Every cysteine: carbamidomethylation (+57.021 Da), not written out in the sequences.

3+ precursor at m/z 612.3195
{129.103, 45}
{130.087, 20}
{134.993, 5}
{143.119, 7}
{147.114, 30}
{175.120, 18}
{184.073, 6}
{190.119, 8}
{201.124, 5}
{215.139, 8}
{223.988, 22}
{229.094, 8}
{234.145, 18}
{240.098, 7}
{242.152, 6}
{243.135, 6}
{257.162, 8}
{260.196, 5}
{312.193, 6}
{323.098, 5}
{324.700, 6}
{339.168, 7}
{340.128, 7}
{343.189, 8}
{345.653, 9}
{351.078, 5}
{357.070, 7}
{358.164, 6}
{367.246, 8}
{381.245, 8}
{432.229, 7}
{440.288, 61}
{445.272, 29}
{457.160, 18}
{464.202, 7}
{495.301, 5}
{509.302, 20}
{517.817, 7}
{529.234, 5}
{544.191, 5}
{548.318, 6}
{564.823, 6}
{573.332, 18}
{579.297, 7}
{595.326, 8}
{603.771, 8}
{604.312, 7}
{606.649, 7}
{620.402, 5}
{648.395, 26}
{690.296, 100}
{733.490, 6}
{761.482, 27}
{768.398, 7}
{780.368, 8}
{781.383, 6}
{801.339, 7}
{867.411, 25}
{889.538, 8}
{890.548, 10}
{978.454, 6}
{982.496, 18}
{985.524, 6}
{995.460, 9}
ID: GLHRALLQQQPEDDSK 0.99
Calculated monoisotopic mass: 1833.9333 Da
Precursor mass error: +1.8 ppm
Intensity explained: 53%
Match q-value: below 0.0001
Protein: Signal recognition particle subunit SRP68 (Srp68, Q8BMA6)
Residues: 400-415
Protein's organism: Mus musculus
Order not fixed by the main ion series: G1-L6, P11-E12
Annotation: 147.114: y1 | 234.145: y2 | 464.202: y4 | 690.296: y6 | 345.653: y6(2+) | 648.395: b6 | 324.700: b6(2+) | 761.482: b7 | 381.245: b7(2+) | 889.538: b8 | 445.272: b8(2+) | 509.302: b9(2+) | 573.332: b10(2+) | 129.103: y1-H2O | 130.087: y1-NH3 | 564.823: b10-NH3(2+) | 143.119: a2 | 620.402: a6 | 733.490: a7 | 606.649: parent-NH3(3+) | 242.152: internal LQ | 457.160: internal PEDD | 544.191: internal PEDDS

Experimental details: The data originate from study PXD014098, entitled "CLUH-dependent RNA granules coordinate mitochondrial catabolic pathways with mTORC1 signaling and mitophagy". Species of origin: Mus musculus. Proteins were digested with trypsin. Acquired on Q Exactive with HCD.